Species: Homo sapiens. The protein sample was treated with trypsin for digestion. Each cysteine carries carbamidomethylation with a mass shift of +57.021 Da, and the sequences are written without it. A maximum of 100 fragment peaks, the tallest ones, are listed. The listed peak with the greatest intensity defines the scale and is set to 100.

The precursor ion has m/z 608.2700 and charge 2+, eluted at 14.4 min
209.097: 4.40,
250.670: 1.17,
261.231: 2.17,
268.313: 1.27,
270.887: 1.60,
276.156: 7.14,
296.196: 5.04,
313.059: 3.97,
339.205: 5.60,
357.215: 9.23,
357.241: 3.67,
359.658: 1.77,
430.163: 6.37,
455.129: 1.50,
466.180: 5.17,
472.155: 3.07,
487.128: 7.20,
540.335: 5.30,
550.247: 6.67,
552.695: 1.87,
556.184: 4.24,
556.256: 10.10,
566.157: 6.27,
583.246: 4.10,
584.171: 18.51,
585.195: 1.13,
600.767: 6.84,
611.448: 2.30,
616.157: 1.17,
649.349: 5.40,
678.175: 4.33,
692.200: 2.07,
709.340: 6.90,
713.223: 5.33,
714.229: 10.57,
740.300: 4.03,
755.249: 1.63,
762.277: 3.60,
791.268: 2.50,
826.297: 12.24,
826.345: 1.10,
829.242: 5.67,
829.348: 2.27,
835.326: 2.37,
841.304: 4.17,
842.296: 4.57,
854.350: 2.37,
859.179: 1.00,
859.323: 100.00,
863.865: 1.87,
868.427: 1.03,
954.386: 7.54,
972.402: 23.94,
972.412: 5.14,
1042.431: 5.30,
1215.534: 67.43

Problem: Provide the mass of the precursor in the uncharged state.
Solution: Taking the proton mass 1.00728 off the m/z and then multiplying by 2 gives 1214.525 Da.

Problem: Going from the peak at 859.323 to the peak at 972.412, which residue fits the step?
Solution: The gap equals 113.089 and corresponds to leucine or isoleucine (L/I), which has a residue mass of 113.084.

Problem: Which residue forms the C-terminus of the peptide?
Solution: K, that is, lysine.

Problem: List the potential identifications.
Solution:
1. DKLPNY[Phospho]EEK - 99%

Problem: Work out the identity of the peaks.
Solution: 859.323: y6+, 1215.534: parent+, 357.215: b3+, 954.386: y7-H2O+, 487.128: int. NY[Phospho]E, 276.156: y2+, 430.163: y6++, 339.205: b3-H2O+, 713.223: int. PNY[Phospho]EE, 972.412: y7+, 842.296: y6-NH3+, 841.304: y6-H2O+, 762.277: y5+

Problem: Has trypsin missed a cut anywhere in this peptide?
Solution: 1: after K2.

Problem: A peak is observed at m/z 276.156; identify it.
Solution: What appears at m/z 276.156 is y2+, namely the last 2 residues (EK), charge 1+.